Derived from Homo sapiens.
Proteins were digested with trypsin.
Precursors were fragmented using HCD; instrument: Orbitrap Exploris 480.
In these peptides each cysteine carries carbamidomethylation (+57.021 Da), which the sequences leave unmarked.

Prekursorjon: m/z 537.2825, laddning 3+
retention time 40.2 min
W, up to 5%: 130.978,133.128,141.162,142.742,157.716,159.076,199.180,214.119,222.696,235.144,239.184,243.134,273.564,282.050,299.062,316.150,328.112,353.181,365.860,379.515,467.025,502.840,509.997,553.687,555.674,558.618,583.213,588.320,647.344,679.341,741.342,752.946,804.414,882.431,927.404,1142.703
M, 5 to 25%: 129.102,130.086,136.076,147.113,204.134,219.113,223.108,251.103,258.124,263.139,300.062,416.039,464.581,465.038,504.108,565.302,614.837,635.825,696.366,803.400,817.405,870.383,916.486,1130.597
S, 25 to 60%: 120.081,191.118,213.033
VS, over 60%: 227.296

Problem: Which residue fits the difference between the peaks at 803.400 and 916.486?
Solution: Subtraction gives 113.086, which matches the residue mass of leucine or isoleucine (L/I) (113.084).

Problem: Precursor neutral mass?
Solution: In daltons, 1608.826, from (m/z − 1.00728) × 3.

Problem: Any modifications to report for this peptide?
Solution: Modifications to report: none.

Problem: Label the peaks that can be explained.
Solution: 120.081: imm(F); 129.102: y1-H2O; 130.086: y1-NH3; 136.076: imm(Y); 147.113: y1; 191.118: a2; 219.113: b2; 464.581: y11+++; 565.302: y9++; 614.837: y10++; 696.366: y11++; 803.400: y6; 916.486: y7

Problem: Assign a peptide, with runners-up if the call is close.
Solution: AFYVNVLNEEQRK
ID confidence: 99%
Other possibilities: none close